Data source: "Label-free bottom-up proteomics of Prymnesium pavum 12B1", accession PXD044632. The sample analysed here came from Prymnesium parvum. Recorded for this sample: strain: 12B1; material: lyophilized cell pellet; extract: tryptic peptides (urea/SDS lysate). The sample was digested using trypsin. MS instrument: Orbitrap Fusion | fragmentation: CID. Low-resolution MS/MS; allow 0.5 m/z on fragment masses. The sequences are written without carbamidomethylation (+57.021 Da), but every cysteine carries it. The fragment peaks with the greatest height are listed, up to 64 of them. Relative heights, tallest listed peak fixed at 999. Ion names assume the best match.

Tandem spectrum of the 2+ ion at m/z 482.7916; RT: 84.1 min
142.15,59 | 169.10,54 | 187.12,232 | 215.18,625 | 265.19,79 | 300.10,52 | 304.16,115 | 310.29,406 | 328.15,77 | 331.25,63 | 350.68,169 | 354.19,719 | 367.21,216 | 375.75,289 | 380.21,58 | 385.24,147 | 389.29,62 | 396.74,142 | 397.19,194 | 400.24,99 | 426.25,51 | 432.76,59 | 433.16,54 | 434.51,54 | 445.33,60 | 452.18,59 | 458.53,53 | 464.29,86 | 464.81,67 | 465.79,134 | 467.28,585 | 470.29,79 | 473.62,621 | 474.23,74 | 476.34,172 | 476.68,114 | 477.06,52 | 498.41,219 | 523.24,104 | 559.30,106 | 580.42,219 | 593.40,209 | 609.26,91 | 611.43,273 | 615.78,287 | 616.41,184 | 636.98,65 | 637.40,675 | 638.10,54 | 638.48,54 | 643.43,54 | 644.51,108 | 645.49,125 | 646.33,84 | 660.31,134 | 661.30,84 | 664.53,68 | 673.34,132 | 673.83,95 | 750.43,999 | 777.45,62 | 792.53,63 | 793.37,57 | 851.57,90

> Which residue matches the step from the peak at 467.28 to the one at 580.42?
The residue mass of leucine or isoleucine (L/I) is 113.08, which matches the gap of 113.14.

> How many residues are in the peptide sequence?
Residues: 9.

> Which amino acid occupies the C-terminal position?
Histidine (H)

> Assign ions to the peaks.
187.12 a2, 215.18 b2, 310.29 b3-H2O or y6-H2O++, 328.15 b3, 354.19 y3, 367.21 b4-H2O, 375.75 y7++, 385.24 b4, 426.25 y8++, 467.28 y4, 473.62 prec-H2O++, 498.41 b5, 580.42 y5, 593.40 b6-H2O, 611.43 b6, 637.40 y6, 750.43 y7, 851.57 y8

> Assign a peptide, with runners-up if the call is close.
ITIGLIPTH, probability 99%

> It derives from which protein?
Uncharacterized protein (AB1Y20_015399, A0AB34JY92), residues 384 to 392.

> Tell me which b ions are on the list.
b2, b3, b4, b5 and b6.

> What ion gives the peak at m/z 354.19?
The ion y3 accounts for m/z 354.19: the last 3 residues (PTH), charge 1+.